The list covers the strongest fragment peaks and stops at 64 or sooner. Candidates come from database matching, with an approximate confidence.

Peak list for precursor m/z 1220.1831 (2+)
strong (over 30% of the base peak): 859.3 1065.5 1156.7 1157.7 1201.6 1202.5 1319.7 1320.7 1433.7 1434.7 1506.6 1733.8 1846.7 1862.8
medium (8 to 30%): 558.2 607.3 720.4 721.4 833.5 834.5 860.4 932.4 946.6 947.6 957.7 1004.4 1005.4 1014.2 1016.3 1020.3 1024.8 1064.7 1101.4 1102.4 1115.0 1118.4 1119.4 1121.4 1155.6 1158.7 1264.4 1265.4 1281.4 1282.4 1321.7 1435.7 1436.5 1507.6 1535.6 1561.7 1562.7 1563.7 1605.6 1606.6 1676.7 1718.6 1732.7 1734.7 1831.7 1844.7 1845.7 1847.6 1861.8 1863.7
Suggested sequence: FLESVEGNQNYPLLLLTLLEK[Label:13C(6)]
Probability: 0.55
Ion assignments:
- b5-H2O, 558.2
- y16 2+, 932.4
- b9, 1004.4
- b10-NH3, 1101.4
- b10, 1118.4
- b11-NH3, 1264.4
- b11-NH3 M+1, 1265.4
- b11, 1281.4

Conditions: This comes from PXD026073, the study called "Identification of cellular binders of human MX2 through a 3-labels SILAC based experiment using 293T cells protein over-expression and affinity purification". Sample from Homo sapiens. Conditions of this sample: strain: 293T; material: cell lysate; extract: streptavidin affinity purification. Protease used: trypsin. The instrument was LTQ Orbitrap Velos. Fragment tolerance: 0.5 m/z.